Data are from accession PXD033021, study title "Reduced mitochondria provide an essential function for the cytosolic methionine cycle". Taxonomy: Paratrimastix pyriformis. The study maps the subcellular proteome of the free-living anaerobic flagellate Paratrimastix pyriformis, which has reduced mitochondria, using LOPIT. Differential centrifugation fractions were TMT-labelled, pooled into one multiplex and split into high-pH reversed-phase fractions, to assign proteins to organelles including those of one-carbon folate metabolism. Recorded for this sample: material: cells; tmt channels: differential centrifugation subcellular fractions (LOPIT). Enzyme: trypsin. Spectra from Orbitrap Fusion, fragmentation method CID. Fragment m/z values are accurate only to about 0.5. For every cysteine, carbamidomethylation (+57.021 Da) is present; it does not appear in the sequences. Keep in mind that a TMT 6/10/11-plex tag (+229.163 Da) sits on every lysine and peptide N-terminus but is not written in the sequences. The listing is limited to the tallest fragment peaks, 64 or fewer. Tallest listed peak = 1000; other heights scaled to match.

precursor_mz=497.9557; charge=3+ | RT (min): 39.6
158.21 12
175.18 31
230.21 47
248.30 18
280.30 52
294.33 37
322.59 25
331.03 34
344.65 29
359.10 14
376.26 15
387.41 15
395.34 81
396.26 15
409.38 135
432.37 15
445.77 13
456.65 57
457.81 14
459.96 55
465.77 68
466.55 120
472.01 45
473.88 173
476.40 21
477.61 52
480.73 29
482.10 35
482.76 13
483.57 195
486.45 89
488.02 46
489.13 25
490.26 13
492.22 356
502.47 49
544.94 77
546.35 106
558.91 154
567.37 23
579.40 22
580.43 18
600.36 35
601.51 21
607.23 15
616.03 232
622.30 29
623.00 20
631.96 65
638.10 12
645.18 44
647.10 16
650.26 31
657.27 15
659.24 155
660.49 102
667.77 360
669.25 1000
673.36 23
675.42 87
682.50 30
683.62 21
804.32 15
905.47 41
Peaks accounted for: y1 175.18, b1^2 294.33, b3^2 409.38, b4^2 473.88, p-H2O^3 492.22, b5^2 502.47, y5 546.35, b6^2 558.91, b7^2 616.03, b8^2 659.24, y6 675.42, y8 905.47
First choice: KTQ(deam)EGINSR
Probability: 0.99
Close rivals: none
Mods: deamidation on Q3
Mass error: -0.4 ppm
Intensity explained: 32%
Cleavages seen: 7 of 8
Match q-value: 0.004
Residues whose order the peaks leave open: T2-Q3